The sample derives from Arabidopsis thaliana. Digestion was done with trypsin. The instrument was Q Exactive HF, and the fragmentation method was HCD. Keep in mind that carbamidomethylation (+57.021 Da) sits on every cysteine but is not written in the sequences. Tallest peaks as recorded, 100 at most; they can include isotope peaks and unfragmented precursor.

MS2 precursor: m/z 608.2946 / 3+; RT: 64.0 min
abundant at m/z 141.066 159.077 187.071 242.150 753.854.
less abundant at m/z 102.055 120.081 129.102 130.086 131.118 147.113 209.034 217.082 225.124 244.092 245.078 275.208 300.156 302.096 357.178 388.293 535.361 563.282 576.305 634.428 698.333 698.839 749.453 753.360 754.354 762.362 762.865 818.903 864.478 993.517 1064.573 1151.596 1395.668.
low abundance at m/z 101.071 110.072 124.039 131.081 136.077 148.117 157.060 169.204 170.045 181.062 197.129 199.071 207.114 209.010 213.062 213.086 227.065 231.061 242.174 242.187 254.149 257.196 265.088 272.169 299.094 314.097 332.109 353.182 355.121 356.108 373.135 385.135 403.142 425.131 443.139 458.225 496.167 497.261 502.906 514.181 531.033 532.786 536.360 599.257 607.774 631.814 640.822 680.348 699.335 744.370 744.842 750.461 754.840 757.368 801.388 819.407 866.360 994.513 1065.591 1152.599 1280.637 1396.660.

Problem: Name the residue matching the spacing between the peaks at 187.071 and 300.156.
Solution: The spacing of 113.085 matches leucine or isoleucine (L/I), whose residue mass is 113.084.

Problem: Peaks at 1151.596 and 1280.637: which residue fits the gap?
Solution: With a residue mass of 129.043, glutamate (E) matches the gap of 129.041.

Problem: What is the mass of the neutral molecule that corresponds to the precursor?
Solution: The expression (m/z − 1.00728) × 3 evaluates to 1821.862 Da.

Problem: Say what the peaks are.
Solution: 147.113 = y1 +K | 275.208 = y2 +K | 388.293 = y3 +L | 535.361 = y4 +F | 634.428 = y5 +V | 749.453 = y6 +D | 864.478 = y7 +D | 993.517 = y8 +E | 497.261 = y8++ | 1064.573 = y9 +A | 532.786 = y9++ | 1151.596 = y10 +S | 576.305 = y10++ | 1280.637 = y11 +E | 640.822 = y11++ | 1395.668 = y12 +D | 698.333 = y12++ | 762.362 = y13++ +Q | 818.903 = y14++ +L | 187.071 = b2 +GE | 300.156 = b3 +L | 129.102 = y1-H2O | 130.086 = y1-NH3 | 257.196 = y2-H2O | 631.814 = y11-H2O++ | 753.360 = y13-H2O++ | 753.854 = y13-NH3++ | 159.077 = a2 | 199.071 = internal ES-H2O | 217.082 = internal ES | 227.065 = internal DE-H2O | 231.061 = internal DD | 242.150 = internal LQ | 242.187 = internal LK | 244.092 = internal QD | 245.078 = internal DE | 314.097 = internal DES-H2O | 332.109 = internal DES | 357.178 = internal LQD | 373.135 = internal QDE | 101.071 = immonium Q | 102.055 = immonium E | 120.081 = immonium F | 148.117 = y1 M+1 | 536.360 = y4 M+1 | 698.839 = y12++ M+1 | 699.335 = y12++ M+2 | 750.461 = y6 M+1 | 754.354 = y13-NH3++ M+1 | 762.865 = y13++ M+1 | 819.407 = y14++ M+1 | 994.513 = y8 M+1 | 1152.599 = y10 M+1 | 1396.660 = y12 M+1

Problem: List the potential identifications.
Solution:
#1 GELQDESAEDDVFLKK [0.99]

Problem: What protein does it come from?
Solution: DNA-directed RNA polymerase II subunit RPB1 (NRPB1, P18616), residues 1268 to 1283; number of other genes with the same peptide: 1.

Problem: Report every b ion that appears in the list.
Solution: b2 and b3.

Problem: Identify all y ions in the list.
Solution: y1, y2, y3, y4, y5, y6, y7, y8, y9, y10, y11, y12, y13 and y14.